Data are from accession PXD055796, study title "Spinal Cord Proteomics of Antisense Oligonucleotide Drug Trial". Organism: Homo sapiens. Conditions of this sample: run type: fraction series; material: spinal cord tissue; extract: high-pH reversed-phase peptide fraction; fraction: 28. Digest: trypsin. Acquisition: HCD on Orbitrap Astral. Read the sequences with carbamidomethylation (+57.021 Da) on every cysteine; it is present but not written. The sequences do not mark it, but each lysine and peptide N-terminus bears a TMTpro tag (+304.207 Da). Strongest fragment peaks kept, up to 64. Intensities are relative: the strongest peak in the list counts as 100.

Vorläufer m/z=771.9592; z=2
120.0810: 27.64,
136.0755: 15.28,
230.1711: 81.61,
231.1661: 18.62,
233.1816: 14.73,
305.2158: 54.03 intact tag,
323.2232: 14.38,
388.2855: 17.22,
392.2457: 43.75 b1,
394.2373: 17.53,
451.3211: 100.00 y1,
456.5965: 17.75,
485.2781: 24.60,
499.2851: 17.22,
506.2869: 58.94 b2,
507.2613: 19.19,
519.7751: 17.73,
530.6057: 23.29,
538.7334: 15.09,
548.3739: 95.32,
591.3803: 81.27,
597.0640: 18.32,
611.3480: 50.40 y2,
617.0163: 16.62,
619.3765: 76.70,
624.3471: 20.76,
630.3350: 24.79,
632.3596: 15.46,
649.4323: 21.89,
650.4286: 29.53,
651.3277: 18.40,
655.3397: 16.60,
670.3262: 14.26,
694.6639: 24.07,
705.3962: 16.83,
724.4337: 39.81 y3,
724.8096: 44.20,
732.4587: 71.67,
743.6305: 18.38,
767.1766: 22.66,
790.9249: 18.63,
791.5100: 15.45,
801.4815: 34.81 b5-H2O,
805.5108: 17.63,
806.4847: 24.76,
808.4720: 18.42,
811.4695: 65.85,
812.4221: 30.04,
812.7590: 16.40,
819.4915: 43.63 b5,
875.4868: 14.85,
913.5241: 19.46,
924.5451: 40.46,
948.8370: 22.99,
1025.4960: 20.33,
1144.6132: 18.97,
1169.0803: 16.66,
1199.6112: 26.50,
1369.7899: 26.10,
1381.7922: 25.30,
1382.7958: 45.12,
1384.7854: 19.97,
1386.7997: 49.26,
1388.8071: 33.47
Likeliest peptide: SNTVLICK (high, 98%)
Monoisotopic mass: 1541.9096 Da | Matched intensity: 21% | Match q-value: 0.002 | Source protein: PAX-interacting protein 1 (PAXIP1, Q6ZW49) | Organism: Homo sapiens | Precursor neutral mass: 1541.904 Da | Order not fixed by the main ion series: T3-L5